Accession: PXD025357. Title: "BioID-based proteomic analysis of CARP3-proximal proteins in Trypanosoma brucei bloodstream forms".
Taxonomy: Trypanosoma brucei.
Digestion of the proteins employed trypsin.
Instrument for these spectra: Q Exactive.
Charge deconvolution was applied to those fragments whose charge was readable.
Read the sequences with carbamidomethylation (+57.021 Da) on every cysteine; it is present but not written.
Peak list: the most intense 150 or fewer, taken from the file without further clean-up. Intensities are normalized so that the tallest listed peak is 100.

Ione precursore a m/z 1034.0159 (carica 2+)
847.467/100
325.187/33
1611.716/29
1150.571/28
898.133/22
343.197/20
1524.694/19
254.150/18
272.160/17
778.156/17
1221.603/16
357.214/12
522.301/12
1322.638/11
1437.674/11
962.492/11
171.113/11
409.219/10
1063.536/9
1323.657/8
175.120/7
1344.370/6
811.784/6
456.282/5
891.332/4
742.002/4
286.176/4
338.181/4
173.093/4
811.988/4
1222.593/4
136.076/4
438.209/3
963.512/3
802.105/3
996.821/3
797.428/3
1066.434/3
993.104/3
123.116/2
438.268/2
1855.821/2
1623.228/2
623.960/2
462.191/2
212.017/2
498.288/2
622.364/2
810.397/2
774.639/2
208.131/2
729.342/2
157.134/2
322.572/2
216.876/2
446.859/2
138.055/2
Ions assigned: y1 +R at 175.120, y2 +Y at 338.181, y3 +A at 409.219, y4 +L at 522.301, y7 +PEV at 847.467, y8 +D at 962.492, y9 +T at 1063.536, y10 +S at 1150.571, y11 +A at 1221.603, y12 +T at 1322.638, y13 +D at 1437.674, y14 +S at 1524.694, b2 +AV at 171.113, b3 +T at 272.160, b4 +A at 343.197, b5 +L at 456.282, b3-H2O at 254.150, b4-H2O at 325.187, b5-H2O at 438.268, int TA at 173.093, int TAL at 286.176, imm. Y at 136.076
Sequences that fit:
* AVTALSSDTASTDPEVLAYR [confident]
Mods: none
Molecular formula: C88H143N23O34
Precursor error: +0.2 ppm
Bonds covered: 16 of 19
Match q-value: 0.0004
Protein match: non-specific serine/threonine protein kinase (Tb09.160.4770, Q38ES8)
Residues: 383-402
Taxon: Trypanosoma brucei
Neutral mass: 2066.017 Da
Order not shown by the fragments: A1-V2, P14-V16